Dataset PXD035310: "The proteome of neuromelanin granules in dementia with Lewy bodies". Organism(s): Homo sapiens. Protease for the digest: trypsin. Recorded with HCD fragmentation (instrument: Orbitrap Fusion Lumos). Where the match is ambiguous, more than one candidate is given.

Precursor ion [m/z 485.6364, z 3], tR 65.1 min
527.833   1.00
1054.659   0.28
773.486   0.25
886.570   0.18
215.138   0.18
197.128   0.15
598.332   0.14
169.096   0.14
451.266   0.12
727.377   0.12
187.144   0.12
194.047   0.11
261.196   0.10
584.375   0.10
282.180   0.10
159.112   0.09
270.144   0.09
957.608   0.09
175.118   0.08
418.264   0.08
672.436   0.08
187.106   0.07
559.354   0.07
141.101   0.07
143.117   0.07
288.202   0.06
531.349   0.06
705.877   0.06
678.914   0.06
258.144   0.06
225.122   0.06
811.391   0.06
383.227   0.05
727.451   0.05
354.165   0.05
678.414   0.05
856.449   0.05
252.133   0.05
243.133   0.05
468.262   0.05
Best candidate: VSTLPAITLK(cam)LGGK
Posterior probability: 65%
Not ruled out: VSTLPAITLKLGGK(cam) (confidence 5%); something unlisted (confidence 30%)
Localization is not certain.
Neutral mass: 1453.887 Da
Identified fragments for the first candidate: y10^2 at 527.833; y10 at 1054.659; y7 at 773.486; y8 at 886.570; internal TL at 215.138; internal TL-18 at 197.128; b2-18 at 169.096; internal TL-28 at 187.144; y11^2 at 584.375; internal LPA at 282.180; a2 at 159.112; b3-18 at 270.144; y9 at 957.608; y6 at 672.436; b2 at 187.106; y5 at 559.354; y13^2 iso1 at 678.914; b4-18 at 383.227; y13^2 at 678.414